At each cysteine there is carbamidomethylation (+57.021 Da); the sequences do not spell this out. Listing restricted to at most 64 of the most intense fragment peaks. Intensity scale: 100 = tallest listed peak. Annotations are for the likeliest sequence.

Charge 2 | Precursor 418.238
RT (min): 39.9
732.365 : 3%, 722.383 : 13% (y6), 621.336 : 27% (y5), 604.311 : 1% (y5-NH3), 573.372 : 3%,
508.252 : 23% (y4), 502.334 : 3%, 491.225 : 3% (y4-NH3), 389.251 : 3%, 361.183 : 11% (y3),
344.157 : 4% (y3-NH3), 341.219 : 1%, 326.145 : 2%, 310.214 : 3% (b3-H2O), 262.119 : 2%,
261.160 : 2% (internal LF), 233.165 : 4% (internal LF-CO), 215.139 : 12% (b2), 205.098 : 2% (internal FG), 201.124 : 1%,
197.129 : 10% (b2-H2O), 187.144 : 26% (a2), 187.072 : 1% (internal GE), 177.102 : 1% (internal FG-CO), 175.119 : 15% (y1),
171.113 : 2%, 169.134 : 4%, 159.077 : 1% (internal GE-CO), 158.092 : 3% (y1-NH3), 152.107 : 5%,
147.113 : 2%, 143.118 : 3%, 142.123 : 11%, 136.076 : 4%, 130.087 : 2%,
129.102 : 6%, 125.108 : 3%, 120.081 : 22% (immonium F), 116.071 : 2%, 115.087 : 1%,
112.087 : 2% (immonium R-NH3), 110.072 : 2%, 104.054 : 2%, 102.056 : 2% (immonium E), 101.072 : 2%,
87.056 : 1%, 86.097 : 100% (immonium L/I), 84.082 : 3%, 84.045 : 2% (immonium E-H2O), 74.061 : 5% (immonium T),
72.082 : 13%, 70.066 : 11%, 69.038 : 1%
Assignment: LTLFGER
Est. probability: 0.99
Mods: none
Elemental formula: C38H62N10O11
Bonds covered: 5 of 6
Precursor neutral mass: 834.461 Da
Termini: one end was not made by the enzyme

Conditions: The proteins underwent trypsin digestion. Fragmentation = HCD.